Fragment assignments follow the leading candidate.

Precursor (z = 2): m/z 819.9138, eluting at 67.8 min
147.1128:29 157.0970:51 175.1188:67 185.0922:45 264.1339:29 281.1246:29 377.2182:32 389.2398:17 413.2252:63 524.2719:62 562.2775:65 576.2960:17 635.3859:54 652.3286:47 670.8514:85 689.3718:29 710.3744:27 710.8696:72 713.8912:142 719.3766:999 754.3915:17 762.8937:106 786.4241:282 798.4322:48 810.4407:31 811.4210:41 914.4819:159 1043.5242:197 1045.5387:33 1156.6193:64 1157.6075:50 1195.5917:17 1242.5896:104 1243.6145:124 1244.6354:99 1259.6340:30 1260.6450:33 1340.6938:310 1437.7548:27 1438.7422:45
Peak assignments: y1 = 175.1188, y3 = 413.2252, y5 = 689.3718, y6 = 786.4241, y7 = 914.4819, y8 = 1043.5242, y9 = 1156.6193, y11 = 1340.6938, y11^2 = 670.8514, y12 = 1437.7548, y12^2 = 719.3766, y13^2 = 762.8937, y12-18^2 = 710.3744, y12-17^2 = 710.8696, b3-18 = 281.1246, internal SP-28 = 157.0970, internal SP = 185.0922, internal PPSLE = 524.2719, internal PPSLEQ = 652.3286
Likeliest peptide: [Carbamyl]-ASPPSLEQPYLTHR, 99%
Modifications: carbamylation on the N-terminus | Calculated mass: 1637.8162 Da | Precursor mass error: -1.9 ppm | Explained intensity: 72% | Protein match: WD repeat-containing protein 46 (WDR46, O15213) | Position in protein: 432-445 | Observed mass: 1637.813 Da

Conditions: The specimen is from Homo sapiens. Digestion was done with trypsin. Fragmentation: HCD.